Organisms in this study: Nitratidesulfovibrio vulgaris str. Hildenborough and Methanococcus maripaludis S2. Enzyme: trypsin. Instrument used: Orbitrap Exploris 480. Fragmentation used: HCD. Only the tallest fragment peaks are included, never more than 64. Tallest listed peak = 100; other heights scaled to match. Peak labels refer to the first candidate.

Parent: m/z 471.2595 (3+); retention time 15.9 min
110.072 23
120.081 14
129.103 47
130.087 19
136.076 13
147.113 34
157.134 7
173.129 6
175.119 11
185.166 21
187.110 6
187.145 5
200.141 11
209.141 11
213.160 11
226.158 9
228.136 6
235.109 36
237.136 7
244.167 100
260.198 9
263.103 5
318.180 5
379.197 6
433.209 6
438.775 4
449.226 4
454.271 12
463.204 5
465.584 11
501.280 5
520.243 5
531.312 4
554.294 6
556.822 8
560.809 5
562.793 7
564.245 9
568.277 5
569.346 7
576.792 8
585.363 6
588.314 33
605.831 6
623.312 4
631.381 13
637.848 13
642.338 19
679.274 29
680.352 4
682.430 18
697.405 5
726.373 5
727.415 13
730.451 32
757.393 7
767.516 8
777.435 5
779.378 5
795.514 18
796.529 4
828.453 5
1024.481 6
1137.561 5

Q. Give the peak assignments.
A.
147.11: y1
260.20: y2
187.15: y3++
438.78: y7++
560.81: y9++
642.34: y10++
779.38: b6
520.24: b8++
576.79: b9++
129.10: y1-H2O
130.09: y1-NH3
463.20: b7-NH3++
568.28: b9-NH3++
379.20: a3
465.58: precursor-NH3+++
136.08: imm Y

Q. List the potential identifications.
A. {"KYDESRYPILK": "secure"}

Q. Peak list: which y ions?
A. y1, y2, y3, y7, y9 and y10.

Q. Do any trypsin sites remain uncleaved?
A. The chain stayed uncut after K1 and R6, which makes 2.

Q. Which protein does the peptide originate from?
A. Replication protein A (rpa, Q6LYF9, Methanococcus maripaludis), residues 161 to 171.

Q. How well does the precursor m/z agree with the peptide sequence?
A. The error is +4.2 ppm relative to the theoretical m/z of 471.2575.